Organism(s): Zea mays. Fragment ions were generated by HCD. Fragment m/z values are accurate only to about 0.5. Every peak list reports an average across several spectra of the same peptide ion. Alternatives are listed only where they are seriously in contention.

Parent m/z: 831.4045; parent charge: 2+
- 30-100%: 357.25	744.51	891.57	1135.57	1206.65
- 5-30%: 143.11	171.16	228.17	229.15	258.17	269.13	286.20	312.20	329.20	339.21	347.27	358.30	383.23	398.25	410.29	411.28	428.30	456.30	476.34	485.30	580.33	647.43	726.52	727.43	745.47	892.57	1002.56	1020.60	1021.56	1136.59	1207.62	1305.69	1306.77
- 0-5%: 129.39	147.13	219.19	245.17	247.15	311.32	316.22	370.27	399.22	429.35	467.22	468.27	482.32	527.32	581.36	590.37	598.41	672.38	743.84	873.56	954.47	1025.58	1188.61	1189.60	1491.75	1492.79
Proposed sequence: VAGEVADEFPGNESIK - almost certain, 99%
Mods: none
Theoretical neutral mass: 1660.7944 Da
Explained intensity: 78%
Bonds covered: 13 of 15
Order taken from the database: V1-A2, S14-I15
What each peak is: y1 (147.13) | y3 (347.27) | y4 (476.34) | y5 (590.37) | y6 (647.43) | y7 (744.51) | y8 (891.57) | y9 (1020.60) | y10 (1135.57) | y11 (1206.65) | y12 (1305.69) | y14 (1491.75) | b2 (171.16) | b3 (228.17) | b4 (357.25) | b5 (456.30) | b6 (527.32) | y7-H2O (726.52) | y7-NH3 (727.43) | y8-H2O (873.56) | y9-H2O (1002.56) | y11-H2O (1188.61) | y11-NH3 (1189.60) | b4-H2O (339.21) | a2 (143.11) | a4 (329.20) | a5 (428.30) | b4 13C (358.30) | y7 13C (745.47) | y8 13C (892.57) | y9 13C (1021.56) | y10 13C (1136.59) | y11 13C (1207.62) | y12 13C (1306.77) | y14 13C (1492.79)